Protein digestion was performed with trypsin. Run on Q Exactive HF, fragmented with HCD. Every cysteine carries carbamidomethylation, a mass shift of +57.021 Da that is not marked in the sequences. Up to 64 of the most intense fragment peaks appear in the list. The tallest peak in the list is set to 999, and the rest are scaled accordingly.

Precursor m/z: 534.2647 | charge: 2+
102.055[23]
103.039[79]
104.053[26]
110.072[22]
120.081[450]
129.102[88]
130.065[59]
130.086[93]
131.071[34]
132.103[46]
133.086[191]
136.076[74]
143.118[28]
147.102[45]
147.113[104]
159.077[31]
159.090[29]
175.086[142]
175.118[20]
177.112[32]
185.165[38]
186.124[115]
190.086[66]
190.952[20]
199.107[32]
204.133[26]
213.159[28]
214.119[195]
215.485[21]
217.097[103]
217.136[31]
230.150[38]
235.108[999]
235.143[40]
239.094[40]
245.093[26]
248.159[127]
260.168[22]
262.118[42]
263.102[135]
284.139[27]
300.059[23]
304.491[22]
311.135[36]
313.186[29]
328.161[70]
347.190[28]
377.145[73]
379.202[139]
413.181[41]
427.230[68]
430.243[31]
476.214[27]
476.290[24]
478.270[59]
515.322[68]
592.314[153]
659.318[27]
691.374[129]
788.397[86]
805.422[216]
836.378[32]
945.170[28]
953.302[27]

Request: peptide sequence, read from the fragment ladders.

The neutral mass of the precursor (m/z 534.2647, 2+) is 1066.515 Da.

y series, C-terminal residue first, counted from water plus a proton (19.018):
y1 147.113: +128.095 = K
y2 248.159: +101.046 = T
y3 379.202: +131.043 = M
y4 478.270: +99.068 = V
y5 592.314: +114.044 = N
y6 691.374: +99.060 = V
y7 805.422: +114.048 = N
Interval from the last y ion to the full peptide (MH+): 262.10 = tentatively D + F, or M + M, order unknown

The b ions, taken from the N-terminus, build up from a proton (1.007):
b2 263.102: +262.095 = tentatively D + F, or M + M, order unknown
b3 377.145: +114.043 = N
b4 476.214: +99.069 = V

Together the steps give [262.095 Da]NVNVMTK, with each open stretch written as its mass.

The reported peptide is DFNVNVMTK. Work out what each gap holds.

DF weighs 262.095, for the gap of 262.095.
Calculated mass 1066.512 Da; observed 1066.515 Da.

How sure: almost certain, 99%
Labelled peaks:
y1 +K	147.113
y2 +T	248.159
y3 +M	379.202
y4 +V	478.270
y5 +N	592.314
y6 +V	691.374
y7 +N	805.422
b2 +DF	263.102
b3 +N	377.145
b4 +V	476.214
y1-H2O	129.102
y1-NH3	130.086
y2-H2O	230.150
y7-NH3	788.397
b2-H2O	245.093
a2	235.108
internal NV-CO	186.124
internal NV	214.119
internal FN	262.118
internal VNV	313.186
internal NVN	328.161
internal NVNV	427.230
immonium M	104.053
immonium F	120.081